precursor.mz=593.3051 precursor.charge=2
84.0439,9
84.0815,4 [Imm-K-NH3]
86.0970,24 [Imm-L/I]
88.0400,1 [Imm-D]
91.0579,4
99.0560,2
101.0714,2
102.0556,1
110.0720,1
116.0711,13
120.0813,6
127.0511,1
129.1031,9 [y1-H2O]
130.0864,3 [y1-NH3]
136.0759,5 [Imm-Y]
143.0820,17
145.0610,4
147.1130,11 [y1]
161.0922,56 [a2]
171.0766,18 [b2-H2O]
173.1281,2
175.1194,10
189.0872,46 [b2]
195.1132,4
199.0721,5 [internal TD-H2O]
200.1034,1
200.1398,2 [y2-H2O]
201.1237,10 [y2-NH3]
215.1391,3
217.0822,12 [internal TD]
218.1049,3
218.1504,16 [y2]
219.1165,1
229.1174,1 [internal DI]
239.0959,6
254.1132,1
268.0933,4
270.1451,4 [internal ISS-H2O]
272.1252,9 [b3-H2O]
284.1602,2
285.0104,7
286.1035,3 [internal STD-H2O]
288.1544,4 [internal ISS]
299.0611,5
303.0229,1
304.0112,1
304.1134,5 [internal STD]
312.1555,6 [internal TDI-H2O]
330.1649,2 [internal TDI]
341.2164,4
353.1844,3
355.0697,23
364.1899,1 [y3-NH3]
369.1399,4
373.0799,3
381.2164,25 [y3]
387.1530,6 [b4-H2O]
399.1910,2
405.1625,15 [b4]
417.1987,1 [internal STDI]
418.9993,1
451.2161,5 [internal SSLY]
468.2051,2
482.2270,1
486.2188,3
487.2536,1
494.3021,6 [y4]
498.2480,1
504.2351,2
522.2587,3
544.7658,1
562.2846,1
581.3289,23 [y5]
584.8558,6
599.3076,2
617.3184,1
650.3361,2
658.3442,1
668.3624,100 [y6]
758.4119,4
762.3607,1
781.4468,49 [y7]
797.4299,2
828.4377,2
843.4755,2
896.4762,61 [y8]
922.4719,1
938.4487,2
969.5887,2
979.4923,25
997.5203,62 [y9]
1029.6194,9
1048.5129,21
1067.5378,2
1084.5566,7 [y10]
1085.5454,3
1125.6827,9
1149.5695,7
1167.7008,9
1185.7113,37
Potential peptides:
  TSTDISSLYAK: 99%
Modifications: none
Elemental formula: C51H84N12O20
Explained intensity: 66%
Cleavages seen: 10 of 10
Source protein: tRNA (guanine(27)-N(2))-dimethyltransferase (TRMT1L, Q7Z2T5)
Residues: 398-408
Protein's organism: Homo sapiens
Precursor neutral mass: 1184.596 Da
Order not shown by the fragments: none

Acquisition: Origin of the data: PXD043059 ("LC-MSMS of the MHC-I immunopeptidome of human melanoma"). This sample is of Homo sapiens origin. The sample: extract: MHC class I immunoprecipitated peptides. No protease was used to prepare these peptides. Instrument = orbitrap.